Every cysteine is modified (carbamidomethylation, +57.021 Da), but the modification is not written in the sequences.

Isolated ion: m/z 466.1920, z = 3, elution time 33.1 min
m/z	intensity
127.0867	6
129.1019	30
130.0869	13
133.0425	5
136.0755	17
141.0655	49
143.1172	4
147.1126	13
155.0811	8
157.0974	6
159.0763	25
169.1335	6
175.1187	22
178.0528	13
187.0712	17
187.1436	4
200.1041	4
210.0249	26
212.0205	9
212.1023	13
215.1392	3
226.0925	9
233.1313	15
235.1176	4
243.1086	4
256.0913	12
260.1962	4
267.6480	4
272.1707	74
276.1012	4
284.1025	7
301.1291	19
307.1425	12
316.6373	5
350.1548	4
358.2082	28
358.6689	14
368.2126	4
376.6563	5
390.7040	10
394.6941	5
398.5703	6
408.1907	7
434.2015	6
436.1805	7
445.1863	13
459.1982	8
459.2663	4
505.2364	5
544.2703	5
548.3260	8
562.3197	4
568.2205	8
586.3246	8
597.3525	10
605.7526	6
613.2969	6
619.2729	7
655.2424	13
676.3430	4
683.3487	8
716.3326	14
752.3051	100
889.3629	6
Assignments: 147.1126 (y1 +K), 307.1425 (y2 +C), 408.1907 (y3 +T), 568.2205 (y4 +C), 752.3051 (y6 +PS), 376.6563 (y6++), 889.3629 (y7 +H), 445.1863 (y7++), 605.7526 (y10++ +SAY), 187.0712 (b2 +AD), 129.1019 (y1-H2O), 130.0869 (y1-NH3), 276.1012 (y4-NH3++), 436.1805 (y7-H2O++), 256.0913 (b3-H2O), 159.0763 (a2), 459.1982 (int SAYH), 133.0425 (imm. C(cam)), 136.0755 (imm. Y)
Top hit: ADSAYHPSCTCK
Confidence in the match: 0.99
Mods: only the fixed ones
Chemical formula: C56H85N17O21S2
Precursor mass error: -0.4 ppm
Protein: Choline dehydrogenase, mitochondrial (CHDH, Q8NE62)
Protein's organism: Homo sapiens
Precursor neutral mass: 1395.554 Da

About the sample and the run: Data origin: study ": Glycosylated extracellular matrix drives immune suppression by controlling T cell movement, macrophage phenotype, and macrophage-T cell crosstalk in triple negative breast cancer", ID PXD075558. Taxon: Homo sapiens. Decellularized tissue solubilised in 8 M urea, reduced and alkylated, PNGase F, LysC and trypsin digestion, C18 desalting, label-free Q Exactive Plus with Ultimate 3000 LC. Peptides were generated by digestion with trypsin.